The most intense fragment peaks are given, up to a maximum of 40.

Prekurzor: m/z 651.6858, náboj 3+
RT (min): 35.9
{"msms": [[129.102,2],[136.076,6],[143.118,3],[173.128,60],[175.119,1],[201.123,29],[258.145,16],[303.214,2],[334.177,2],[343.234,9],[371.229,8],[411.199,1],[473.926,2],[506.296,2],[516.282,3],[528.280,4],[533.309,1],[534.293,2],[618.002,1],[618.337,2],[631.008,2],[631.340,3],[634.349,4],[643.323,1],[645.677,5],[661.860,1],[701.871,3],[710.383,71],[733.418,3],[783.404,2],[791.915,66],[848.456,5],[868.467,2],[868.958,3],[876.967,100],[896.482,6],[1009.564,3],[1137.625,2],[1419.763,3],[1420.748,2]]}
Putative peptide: TVGIYPNAQIYVTTEKR
Confidence: 0.99
Mods: none
Explained intensity: 96%
Bond coverage: 14 of 16
Matched peaks: 175.119 is y1, 303.214 is y2, 533.309 is y4, 634.349 is y5, 733.418 is y6, 896.482 is y7, 1009.564 is y8, 1137.625 is y9, 661.860 is y11^2, 1419.763 is y12, 710.383 is y12^2, 791.915 is y13^2, 848.456 is y14^2, 876.967 is y15^2, 618.002 is y16^3, 201.123 is b2, 258.145 is b3, 371.229 is b4, 534.293 is b5, 631.340 is b6, 1420.748 is b13, 701.871 is y12-NH3^2, 783.404 is y13-NH3^2, 516.282 is b5-H2O, 173.128 is a2, 343.234 is a4, 506.296 is a5, 645.677 is precursor-H2O^3, 334.177 is int(GIY), 411.199 is int(PNAQ), 136.076 is Imm-Y, 618.337 is y16^3 isotope

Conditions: Experimental condition: run type: standard. Spectra were acquired by HCD fragmentation. Sample: chemically synthesised peptides.